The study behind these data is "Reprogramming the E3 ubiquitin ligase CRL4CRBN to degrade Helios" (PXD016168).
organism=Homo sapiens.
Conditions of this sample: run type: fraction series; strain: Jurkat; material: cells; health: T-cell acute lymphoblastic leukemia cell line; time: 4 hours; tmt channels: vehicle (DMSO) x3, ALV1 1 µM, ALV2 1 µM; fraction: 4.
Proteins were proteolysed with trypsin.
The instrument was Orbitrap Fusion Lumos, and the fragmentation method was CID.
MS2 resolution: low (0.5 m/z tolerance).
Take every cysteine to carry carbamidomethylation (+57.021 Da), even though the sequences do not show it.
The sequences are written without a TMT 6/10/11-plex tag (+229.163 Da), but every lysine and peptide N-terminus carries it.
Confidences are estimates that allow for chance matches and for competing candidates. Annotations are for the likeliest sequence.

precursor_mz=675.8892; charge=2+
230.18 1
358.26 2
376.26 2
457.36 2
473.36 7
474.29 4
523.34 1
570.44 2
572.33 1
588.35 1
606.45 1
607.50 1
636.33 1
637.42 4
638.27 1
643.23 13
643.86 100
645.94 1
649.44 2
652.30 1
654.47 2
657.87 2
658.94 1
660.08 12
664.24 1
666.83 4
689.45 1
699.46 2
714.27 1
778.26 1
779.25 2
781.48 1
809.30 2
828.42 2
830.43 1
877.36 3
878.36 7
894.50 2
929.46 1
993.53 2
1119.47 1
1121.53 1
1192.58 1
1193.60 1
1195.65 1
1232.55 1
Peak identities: precursor-H2O++ 666.83, y5-NH3+ 877.36, y6+ 993.53
Match: QVLEEM[Oxidation]K (prob. 0.90)
Elemental formula: C53[13C]8H105N11[15N]2O18S; Precursor error: +0.6 ppm; Bonds covered: 1 of 6; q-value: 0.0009; Neutral mass: 1349.764 Da; Residues whose order the peaks leave open: V2-K7